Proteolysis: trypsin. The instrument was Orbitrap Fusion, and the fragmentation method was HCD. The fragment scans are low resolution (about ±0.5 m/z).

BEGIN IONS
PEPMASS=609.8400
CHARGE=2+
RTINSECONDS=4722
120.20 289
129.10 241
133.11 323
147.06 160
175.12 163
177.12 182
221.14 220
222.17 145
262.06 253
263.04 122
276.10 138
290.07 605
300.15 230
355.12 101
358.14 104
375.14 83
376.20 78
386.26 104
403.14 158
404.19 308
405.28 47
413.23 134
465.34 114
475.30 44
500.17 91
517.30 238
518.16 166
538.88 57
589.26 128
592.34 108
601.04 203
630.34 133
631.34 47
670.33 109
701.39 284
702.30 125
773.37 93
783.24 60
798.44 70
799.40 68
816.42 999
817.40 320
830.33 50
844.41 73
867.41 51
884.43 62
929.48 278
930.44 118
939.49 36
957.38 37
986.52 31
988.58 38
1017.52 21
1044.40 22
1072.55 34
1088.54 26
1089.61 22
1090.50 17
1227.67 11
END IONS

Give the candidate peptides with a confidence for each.
FRAAQKNIDR (95%)

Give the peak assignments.
m/z 175.12: y1
m/z 290.07: y2
m/z 403.14: y3
m/z 517.30: y4
m/z 773.37: y6
m/z 844.41: y7
m/z 375.14: b3
m/z 816.42: b7
m/z 929.48: b8
m/z 465.34: b8++
m/z 1044.40: b9
m/z 500.17: y4-NH3
m/z 358.14: b3-NH3
m/z 798.44: b7-H2O
m/z 276.10: a2
m/z 601.04: parent-H2O++
m/z 817.40: b7 isotope
m/z 930.44: b8 isotope

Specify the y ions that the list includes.
y1, y2, y3, y4, y6 and y7.

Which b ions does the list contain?
b3, b7, b8 and b9.

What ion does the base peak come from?
Ion b7 is the peak at m/z 816.42: the first 7 residues (FRAAQKN), charge 1+.

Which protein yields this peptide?
E3 ubiquitin-protein transferase MAEA (Maea, Q4VC33), residues 33 to 42.